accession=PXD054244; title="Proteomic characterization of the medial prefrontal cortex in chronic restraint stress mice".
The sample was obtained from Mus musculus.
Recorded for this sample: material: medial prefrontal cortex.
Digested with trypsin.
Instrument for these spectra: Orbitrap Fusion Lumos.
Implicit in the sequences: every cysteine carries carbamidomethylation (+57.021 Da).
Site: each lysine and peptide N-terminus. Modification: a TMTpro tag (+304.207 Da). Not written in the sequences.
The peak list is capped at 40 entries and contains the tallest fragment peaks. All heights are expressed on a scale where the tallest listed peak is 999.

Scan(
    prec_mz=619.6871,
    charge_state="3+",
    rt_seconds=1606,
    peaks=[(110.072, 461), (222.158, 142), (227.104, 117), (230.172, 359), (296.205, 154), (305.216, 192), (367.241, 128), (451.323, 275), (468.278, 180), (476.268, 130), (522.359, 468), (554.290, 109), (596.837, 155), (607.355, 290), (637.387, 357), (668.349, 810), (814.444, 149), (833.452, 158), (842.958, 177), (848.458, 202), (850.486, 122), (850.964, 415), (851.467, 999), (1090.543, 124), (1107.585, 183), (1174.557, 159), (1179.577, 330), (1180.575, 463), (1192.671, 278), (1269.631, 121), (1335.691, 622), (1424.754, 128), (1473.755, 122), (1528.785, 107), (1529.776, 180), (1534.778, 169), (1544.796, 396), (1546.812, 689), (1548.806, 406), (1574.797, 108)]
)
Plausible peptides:
1) YRPEEAGIDAK, probability 99%
Modifications: only the fixed ones; Molecular formula: C70[13C]14H135N17[15N]4O25; Mass error: +5.7 ppm; Matched intensity: 35%; Source protein: Pleckstrin homology domain containing, family A member 5 (Plekha5, E9Q6H8); Species: Mus musculus; Observed mass: 1856.039 Da
Peak identities: 305.22 [intact tag], 451.32 [y1+], 468.28 [b1+], 522.36 [y2+], 554.29 [b7++], 607.36 [b2-NH3+], 637.39 [y3+], 668.35 [b9++], 833.45 [b4-NH3+], 850.49 [b4+], 1090.54 [b7-NH3+], 1107.59 [b7+], 1335.69 [b9+]